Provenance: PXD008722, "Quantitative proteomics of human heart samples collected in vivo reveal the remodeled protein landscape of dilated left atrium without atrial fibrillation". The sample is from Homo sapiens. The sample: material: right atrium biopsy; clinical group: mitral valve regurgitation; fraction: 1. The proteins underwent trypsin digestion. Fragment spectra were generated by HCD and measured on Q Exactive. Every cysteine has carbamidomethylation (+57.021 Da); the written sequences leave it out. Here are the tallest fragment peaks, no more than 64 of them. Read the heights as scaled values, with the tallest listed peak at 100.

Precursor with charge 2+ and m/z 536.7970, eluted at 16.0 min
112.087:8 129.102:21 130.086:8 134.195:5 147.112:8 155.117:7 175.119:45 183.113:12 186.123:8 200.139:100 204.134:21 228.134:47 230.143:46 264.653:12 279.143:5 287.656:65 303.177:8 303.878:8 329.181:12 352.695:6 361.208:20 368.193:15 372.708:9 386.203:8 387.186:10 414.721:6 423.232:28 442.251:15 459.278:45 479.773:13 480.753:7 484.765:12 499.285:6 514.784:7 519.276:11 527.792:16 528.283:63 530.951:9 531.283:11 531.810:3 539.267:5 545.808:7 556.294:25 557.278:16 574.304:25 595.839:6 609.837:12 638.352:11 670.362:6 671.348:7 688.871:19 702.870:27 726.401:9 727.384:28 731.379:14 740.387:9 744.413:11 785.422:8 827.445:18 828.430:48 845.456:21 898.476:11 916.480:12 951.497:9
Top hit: NLTGLN[Deamidated]QRR 99%
Mods: deamidation on N6
Elemental formula: C43H77N17O15
Calculated mass: 1071.5785 Da
Precursor error: +0.9 ppm
Backbone bonds with an ion: 7 of 8
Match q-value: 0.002
Annotation:
* 112.087 = imm(R-NH3)
* 175.119 = y1
* 200.139 = a2
* 228.134 = b2
* 279.143 = y4-NH3 2+
* 287.656 = y4 2+
* 329.181 = b3
* 368.193 = b4-H2O
* 372.708 = y6 2+
* 386.203 = b4
* 387.186 = int TGLN[Deamidated]
* 414.721 = y7-NH3 2+
* 423.232 = y7 2+
* 442.251 = y3-NH3
* 459.278 = y3
* 479.773 = y8 2+
* 499.285 = b5
* 527.792 = p-H2O 2+
* 528.283 = p-NH3 2+
* 556.294 = y4-H2O
* 557.278 = y4-NH3
* 574.304 = y4
* 670.362 = y5-NH3
* 727.384 = y6-NH3
* 744.413 = y6
* 827.445 = y7-H2O
* 828.430 = y7-NH3
* 845.456 = y7
* 898.476 = b8